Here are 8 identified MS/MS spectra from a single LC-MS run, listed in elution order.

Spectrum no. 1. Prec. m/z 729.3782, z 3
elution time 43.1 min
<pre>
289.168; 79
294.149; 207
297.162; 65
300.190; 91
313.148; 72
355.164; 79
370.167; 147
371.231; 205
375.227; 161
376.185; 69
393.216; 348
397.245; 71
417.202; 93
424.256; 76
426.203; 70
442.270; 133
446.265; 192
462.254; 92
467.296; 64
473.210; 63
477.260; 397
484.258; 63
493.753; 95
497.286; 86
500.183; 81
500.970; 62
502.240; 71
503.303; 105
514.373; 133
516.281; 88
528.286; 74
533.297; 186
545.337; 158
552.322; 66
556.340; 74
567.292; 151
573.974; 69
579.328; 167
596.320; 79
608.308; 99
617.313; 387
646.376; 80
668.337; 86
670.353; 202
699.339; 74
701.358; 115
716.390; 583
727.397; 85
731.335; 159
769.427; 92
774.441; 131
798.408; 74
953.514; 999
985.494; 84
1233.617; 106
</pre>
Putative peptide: VTVAAHHPGDFTPSVHASLDK, probability 99%
Elemental formula: C97H148N28O30
What each peak is: 371.231 [b4] | 375.227 [y3] | 417.202 [internal AAHH] | 424.256 [b5-H2O] | 442.270 [b5] | 477.260 [y9(2+)] | 533.297 [y5] | 579.328 [b6] | 608.308 [b12-H2O(2+)] | 617.313 [b12(2+)] | 670.353 [y6] | 716.390 [b7] | 769.427 [y7] | 953.514 [y9] | 985.494 [b10] | 1233.617 [b12]

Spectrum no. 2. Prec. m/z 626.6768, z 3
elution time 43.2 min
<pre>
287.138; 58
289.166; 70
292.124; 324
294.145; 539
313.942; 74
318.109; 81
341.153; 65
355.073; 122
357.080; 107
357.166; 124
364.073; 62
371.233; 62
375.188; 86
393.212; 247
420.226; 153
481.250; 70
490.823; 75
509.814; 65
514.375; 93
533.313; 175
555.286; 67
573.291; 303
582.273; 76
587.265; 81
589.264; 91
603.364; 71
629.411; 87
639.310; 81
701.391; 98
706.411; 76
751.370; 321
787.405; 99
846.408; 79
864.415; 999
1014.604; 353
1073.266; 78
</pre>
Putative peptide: YQKLESDPRTKTLLAD, probability 90%
Elemental formula: C82H136N22O28
What each peak is: 292.124 [b2] | 371.233 [internal KLE] | 375.188 [b6(2+)] | 420.226 [b3] | 533.313 [b4] | 846.408 [b7-H2O] | 864.415 [b7] | 1014.604 [y9]

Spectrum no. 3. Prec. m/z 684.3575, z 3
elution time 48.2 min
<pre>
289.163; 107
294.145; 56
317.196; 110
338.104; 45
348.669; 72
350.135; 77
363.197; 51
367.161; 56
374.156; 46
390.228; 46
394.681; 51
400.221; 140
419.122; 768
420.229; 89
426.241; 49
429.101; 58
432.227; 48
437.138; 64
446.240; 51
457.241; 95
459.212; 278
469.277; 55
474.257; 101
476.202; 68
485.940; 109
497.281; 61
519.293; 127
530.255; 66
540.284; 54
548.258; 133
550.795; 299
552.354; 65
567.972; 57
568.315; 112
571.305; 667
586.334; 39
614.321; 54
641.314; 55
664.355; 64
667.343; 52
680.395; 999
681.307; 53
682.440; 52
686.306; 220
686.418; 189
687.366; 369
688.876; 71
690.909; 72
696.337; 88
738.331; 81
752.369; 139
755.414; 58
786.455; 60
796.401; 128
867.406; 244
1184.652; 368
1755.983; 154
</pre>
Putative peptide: YAVFDRDQNRVGLAEAAR, probability 90%
Elemental formula: C88H139N29O28
What each peak is: 317.196 [y3] | 446.240 [y4] | 752.369 [b6] | 786.455 [y8] | 867.406 [b7] | 1184.652 [y11]

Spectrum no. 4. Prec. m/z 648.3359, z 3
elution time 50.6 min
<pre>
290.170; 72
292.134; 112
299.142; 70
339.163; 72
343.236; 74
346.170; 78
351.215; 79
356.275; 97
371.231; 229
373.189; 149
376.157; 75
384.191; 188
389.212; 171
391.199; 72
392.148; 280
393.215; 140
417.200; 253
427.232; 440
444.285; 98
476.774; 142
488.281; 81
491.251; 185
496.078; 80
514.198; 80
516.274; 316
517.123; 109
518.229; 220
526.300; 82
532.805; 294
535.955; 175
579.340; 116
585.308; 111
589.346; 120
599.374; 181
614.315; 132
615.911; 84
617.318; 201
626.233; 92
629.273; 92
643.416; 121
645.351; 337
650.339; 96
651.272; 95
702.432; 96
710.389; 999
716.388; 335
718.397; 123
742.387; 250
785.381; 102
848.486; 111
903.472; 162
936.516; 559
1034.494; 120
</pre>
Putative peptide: VTVAAHHPGDFTPSVHASL, probability 90%
Elemental formula: C87H131N25O26
What each peak is: 290.170 [y3] | 343.236 [a4] | 371.231 [b4] | 417.200 [internal AAHH] | 427.232 [y4] | 518.229 [internal PGDFT] | 526.300 [y5] | 614.315 [y12(2+)] | 617.318 [b12(2+)] | 710.389 [y7] | 716.388 [b7]

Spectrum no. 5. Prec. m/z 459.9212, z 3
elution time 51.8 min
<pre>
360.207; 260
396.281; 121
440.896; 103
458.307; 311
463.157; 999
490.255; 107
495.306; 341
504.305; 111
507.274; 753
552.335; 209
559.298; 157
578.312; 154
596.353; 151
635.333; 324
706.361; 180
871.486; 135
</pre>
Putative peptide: FTPRGIAGAFQRG, probability 90%
Elemental formula: C62H96N20O16
What each peak is: 360.207 [y3] | 490.255 [y4-NH3] | 495.306 [internal PRGIA] | 507.274 [y4] | 559.298 [b5] | 578.312 [y5] | 635.333 [y6] | 706.361 [y7] | 871.486 [b9]

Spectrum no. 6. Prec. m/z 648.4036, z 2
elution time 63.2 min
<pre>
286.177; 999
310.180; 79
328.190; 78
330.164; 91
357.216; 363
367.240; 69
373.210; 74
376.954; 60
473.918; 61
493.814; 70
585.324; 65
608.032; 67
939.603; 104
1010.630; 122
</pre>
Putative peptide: (ac)-ATLKEKLIAPVA, probability 90%
Elemental formula: C60H106N14O17
What each peak is: 286.177 [y3] | 310.180 [b3-H2O] | 328.190 [b3] | 357.216 [y4] | 585.324 [b5] | 939.603 [b8] | 1010.630 [b9]

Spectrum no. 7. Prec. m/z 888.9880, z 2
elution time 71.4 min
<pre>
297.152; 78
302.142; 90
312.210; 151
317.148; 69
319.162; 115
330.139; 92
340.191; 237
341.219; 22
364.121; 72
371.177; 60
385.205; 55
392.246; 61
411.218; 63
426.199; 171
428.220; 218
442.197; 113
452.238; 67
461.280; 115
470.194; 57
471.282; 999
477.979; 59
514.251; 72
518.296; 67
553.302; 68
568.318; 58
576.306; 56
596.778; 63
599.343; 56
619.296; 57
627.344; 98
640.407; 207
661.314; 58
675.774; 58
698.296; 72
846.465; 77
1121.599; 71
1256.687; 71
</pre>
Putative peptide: IIYAGEKAQFGQPEIL, probability 90%
Elemental formula: C83H129N19O24
What each peak is: 461.280 [b4] | 471.282 [y4] | 518.296 [b5] | 599.343 [y5] | 846.465 [b8] | 1121.599 [b10]

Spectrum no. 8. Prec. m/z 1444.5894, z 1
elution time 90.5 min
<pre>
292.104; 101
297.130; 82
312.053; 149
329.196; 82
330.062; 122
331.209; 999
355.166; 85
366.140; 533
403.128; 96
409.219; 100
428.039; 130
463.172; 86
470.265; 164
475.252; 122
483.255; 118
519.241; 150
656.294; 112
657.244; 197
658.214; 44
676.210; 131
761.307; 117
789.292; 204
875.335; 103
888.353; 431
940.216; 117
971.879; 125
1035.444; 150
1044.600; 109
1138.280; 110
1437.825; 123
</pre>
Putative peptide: DTNDDDIVFEDF, probability 90%
Elemental formula: C62H85N13O27
What each peak is: 656.294 [y5] | 676.210 [b6] | 789.292 [b7] | 888.353 [b8] | 1035.444 [b9]

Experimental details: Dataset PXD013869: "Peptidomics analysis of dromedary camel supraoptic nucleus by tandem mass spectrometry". Source species: Camelus dromedarius. Supraoptic nucleus extracted in aqueous 2,5-dihydroxybenzoic acid; extracts pooled by season, fractionated on C18 HPLC (HFBA) every 2 min; selected fractions analysed by nano-LC (PepMap C18, formic acid/acetonitrile) MS/MS on Bruker Impact HD with CaptiveSpray. Conditions of this sample: run type: fraction series; material: supraoptic nucleus; setting: winter; extract: aqueous 2,5-dihydroxybenzoic acid extract, C18 HPLC fraction. The peptides went into the measurement without being digested by a protease. The measurements were made on impact HD.